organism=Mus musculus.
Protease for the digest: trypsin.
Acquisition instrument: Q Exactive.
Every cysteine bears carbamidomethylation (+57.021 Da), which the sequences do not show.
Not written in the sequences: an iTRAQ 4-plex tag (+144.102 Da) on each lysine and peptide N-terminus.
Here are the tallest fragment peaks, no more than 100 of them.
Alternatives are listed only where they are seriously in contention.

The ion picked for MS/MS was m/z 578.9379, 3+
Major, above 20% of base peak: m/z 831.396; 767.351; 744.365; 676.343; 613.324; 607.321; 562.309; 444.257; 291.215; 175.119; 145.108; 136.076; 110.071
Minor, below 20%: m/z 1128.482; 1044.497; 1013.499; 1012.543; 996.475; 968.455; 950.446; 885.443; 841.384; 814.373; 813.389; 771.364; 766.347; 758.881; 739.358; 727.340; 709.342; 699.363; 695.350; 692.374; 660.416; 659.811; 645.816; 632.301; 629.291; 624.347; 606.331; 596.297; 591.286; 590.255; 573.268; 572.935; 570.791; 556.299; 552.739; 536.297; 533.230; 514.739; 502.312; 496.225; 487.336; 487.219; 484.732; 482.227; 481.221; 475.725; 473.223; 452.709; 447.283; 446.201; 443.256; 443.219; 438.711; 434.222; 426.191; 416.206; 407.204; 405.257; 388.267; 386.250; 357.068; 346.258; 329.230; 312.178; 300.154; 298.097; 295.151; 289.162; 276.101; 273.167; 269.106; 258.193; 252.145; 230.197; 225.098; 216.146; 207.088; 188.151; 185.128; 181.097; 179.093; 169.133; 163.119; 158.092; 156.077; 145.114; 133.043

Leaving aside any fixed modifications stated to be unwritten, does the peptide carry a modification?
No reportable modification.

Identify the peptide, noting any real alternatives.
ALDYCHSMGIMHR (confident)

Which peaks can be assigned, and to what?
110.071,immonium H
133.043,immonium C(cam)
136.076,immonium Y
145.108,whole tag
158.092,y1-NH3
175.119,y1
188.151,a1
207.088,internal HS-H2O
216.146,b1
225.098,internal HS
269.106,internal MH
276.101,internal SMG
295.151,y2-NH3
298.097,internal CH
312.178,y2
329.230,b2
416.206,y7++
426.191,y3-NH3
443.219,y3
444.257,b3
452.709,b6++
475.725,y8-H2O++
484.732,y8++
487.219,b7-H2O++
496.225,b7++
552.739,b8-H2O++
556.299,y4
572.935,precursor-H2O+++
573.268,precursor-NH3+++
590.255,b9++
596.297,y5-NH3
607.321,b4
613.324,y5
727.340,y6-NH3
739.358,a5
744.365,y6
767.351,b5
813.389,y7-H2O
814.373,y7-NH3
831.396,y7
950.446,y8-H2O
968.455,y8
1128.482,y9

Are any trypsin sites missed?
There are none.

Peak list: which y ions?
y1, y2, y3, y4, y5, y6, y7, y8 and y9.